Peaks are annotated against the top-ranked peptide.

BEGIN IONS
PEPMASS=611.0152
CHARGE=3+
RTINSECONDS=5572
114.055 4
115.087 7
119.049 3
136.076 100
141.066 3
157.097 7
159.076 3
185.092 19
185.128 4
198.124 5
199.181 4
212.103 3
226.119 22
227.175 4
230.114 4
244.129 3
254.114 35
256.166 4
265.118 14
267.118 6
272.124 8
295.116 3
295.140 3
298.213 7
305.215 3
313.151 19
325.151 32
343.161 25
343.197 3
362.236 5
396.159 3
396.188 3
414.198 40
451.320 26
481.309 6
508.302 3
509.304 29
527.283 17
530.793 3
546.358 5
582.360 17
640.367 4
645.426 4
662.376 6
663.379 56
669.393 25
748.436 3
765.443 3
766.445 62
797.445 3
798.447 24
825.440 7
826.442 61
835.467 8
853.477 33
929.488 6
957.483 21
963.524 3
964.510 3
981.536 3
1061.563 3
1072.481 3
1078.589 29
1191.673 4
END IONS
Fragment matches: {"b1": 114.06, "internal-AS-18": 141.07, "a2": 157.10, "internal-AS": 159.08, "b2": 185.09, "internal-AL": 185.13, "internal-PQ-28": 198.12, "internal-LI-28": 199.18, "internal-ASA-18": 212.10, "internal-PQ": 226.12, "internal-LI": 227.18, "internal-ASA": 230.11, "a3": 244.13, "b3-18": 254.11, "internal-AAL": 256.17, "b3": 272.12, "internal-PQS-18": 295.14, "internal-ALI": 298.21, "intact tag": 305.22, "internal-PQS": 313.15, "b4-18": 325.15, "b4": 343.16, "internal-SAAL": 343.20, "b5-18": 396.19, "b5": 414.20, "y1": 451.32, "b6": 527.28, "y7-18^2+": 530.79, "y2": 582.36, "b7": 640.37, "y3": 669.39, "y4-18": 748.44, "y4": 766.45, "y5-18": 835.47, "y5": 853.48, "y6-18": 963.52, "y6-17": 964.51, "y6": 981.54, "y7-17": 1061.56, "y7": 1078.59, "y8": 1191.67}
Matches: {"[Acetyl]-AASAALILPQSPSMK[TMTpro]": "very high"}
Modified residues: acetylation on the N-terminus and a TMTpro tag on K15
Theoretical neutral mass: 1830.0246 Da
Error: -0.4 ppm
Explained intensity: 58%
Bonds covered: 14 of 14
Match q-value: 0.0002
Protein: COMM domain containing 10 (Commd10, Q68FS9)
Position in protein: 2-16
Species: Rattus norvegicus
Precursor neutral mass: 1830.024 Da
Residues whose order the peaks leave open: none

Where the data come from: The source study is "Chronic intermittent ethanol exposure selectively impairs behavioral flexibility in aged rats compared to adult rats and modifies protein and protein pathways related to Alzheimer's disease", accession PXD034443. organism=Rattus norvegicus. Conditions of this sample: material: hippocampus; time: aged (70 weeks old at start); tmt mix: ethanol gavage and water gavage rats; fraction: 7. Enzyme: trypsin. Spectra were acquired on Q Exactive HF.